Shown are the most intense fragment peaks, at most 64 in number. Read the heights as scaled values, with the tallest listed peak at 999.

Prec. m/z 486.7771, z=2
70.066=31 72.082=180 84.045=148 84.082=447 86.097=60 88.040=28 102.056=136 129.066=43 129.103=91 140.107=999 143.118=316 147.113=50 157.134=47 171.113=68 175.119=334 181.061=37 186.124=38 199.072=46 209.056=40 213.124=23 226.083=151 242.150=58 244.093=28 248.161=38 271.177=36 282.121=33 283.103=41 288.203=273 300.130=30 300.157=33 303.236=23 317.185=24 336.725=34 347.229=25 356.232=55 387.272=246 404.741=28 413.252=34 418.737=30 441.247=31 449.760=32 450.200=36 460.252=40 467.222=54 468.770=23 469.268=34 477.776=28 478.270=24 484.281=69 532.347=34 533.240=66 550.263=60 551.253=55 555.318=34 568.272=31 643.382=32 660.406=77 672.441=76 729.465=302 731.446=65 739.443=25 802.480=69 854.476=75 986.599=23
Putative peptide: ENGK(+56.03)TVIR (0.90)
Matched intensity: 39%; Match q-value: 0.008; Taxon: Homo sapiens
Fragment assignments:
70.066=31 [unknown] 72.082=180 [imm V] 84.045=148 [imm E-H2O] 84.082=447 [unknown] 86.097=60 [imm L/I] 88.040=28 [unknown] 102.056=136 [a1] 129.066=43 [unknown] 129.103=91 [unknown] 140.107=999 [unknown] 143.118=316 [unknown] 147.113=50 [unknown] 157.134=47 [unknown] 171.113=68 [unknown] 175.119=334 [y1] 181.061=37 [unknown] 186.124=38 [unknown] 199.072=46 [unknown] 209.056=40 [unknown] 213.124=23 [unknown] 226.083=151 [b2-H2O] 242.150=58 [unknown] 244.093=28 [b2] 248.161=38 [unknown] 271.177=36 [y2-NH3] 282.121=33 [unknown] 283.103=41 [b3-H2O] 288.203=273 [y2] 300.130=30 [unknown] 300.157=33 [unknown] 303.236=23 [unknown] 317.185=24 [unknown] 336.725=34 [y5++] 347.229=25 [unknown] 356.232=55 [y6-H2O++] 387.272=246 [y3] 404.741=28 [unknown] 413.252=34 [y7-H2O++] 418.737=30 [unknown] 441.247=31 [unknown] 449.760=32 [unknown] 450.200=36 [unknown] 460.252=40 [unknown] 467.222=54 [b4-H2O] 468.770=23 [unknown] 469.268=34 [unknown] 477.776=28 [parent-H2O++] 478.270=24 [parent-NH3++] 484.281=69 [unknown] 532.347=34 [unknown] 533.240=66 [unknown] 550.263=60 [unknown] 551.253=55 [unknown] 555.318=34 [unknown] 568.272=31 [b5-H2O] 643.382=32 [unknown] 660.406=77 [unknown] 672.441=76 [y5] 729.465=302 [y6] 731.446=65 [unknown] 739.443=25 [unknown] 802.480=69 [unknown] 854.476=75 [unknown] 986.599=23 [unknown]

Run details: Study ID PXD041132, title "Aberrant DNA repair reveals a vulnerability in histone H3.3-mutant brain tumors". The sample comes from Homo sapiens. Conditions of this sample: strain: U2OS; material: cells (histone gel bands from total extract). Protein digestion was performed with trypsin. The measurements used Q Exactive HF as the mass spectrometer and HCD for fragmentation.